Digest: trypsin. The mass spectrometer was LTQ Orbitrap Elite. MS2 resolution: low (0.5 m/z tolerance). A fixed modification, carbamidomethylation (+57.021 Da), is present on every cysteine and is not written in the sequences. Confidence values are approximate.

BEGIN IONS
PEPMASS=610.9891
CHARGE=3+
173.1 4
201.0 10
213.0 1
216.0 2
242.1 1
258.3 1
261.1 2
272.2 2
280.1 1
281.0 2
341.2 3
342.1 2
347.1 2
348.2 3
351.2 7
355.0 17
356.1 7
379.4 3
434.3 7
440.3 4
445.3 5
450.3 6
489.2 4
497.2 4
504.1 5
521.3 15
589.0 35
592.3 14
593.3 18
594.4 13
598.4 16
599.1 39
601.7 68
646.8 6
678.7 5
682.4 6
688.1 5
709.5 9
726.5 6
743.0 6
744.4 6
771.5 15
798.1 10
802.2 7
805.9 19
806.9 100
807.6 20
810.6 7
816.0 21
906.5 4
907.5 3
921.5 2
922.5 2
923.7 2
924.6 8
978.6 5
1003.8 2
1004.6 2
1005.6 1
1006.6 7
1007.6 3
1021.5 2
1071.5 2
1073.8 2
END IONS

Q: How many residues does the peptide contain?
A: 18 residues in total.

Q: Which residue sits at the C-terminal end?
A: K, that is, lysine.

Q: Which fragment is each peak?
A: 351.2 [y_3+] | 450.3 [y_4+] | 521.3 [y_5+] | 709.5 [y_7+] | 810.6 [y_8+] | 924.6 [y_9+] | 688.1 [y_12++] | 816.0 [y_16++] | 201.0 [b_2+] | 272.2 [b_3+] | 744.4 [b_8+] | 1021.5 [b_10+] | 771.5 [y_15-H2O++] | 806.9 [y_16-H2O++] | 173.1 [a_2+]

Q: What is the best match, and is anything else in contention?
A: TVAGGAWTYNTTSAVTVK[Label:2H(4)] (confidence 0.99)